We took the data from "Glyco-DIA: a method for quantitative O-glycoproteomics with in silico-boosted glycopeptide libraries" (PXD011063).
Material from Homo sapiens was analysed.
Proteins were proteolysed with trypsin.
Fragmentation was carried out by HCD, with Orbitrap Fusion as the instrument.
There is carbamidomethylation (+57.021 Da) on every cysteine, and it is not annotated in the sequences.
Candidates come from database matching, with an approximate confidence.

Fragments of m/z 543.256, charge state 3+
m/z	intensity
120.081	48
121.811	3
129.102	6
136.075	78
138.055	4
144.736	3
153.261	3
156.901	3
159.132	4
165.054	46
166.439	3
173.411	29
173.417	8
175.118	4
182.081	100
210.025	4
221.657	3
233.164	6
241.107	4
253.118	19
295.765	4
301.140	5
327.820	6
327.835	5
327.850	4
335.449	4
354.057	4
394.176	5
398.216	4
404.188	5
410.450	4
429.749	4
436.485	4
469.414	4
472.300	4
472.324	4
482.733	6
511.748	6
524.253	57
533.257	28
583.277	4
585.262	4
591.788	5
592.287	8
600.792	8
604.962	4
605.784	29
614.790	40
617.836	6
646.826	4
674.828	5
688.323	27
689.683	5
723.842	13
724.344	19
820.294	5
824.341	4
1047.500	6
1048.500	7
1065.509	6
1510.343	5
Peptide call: FIHNSHDLTYFAY
Reliability: firm, 99%
Next best: none found
Cleavages seen: 6 of 12
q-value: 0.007
Protein's organism: Homo sapiens
Observed mass: 1626.746 Da
Cleavage: one end was not made by the enzyme
Order taken from the database: F1-H3, N4-L8
Fragment assignments: 120.081 -> immonium F; 136.075 -> immonium Y; 182.081 -> y1; 233.164 -> a2; 253.118 -> y2; 398.216 -> b3; 482.733 -> b8(2+); 524.253 -> b9-18(2+); 533.257 -> b9(2+); 605.784 -> b10-18(2+); 614.790 -> b10(2+); 688.323 -> b11(2+); 723.842 -> b12(2+); 724.344 -> b12(2+) isotope; 1047.500 -> b9-18; 1048.500 -> b9-18 isotope; 1065.509 -> b9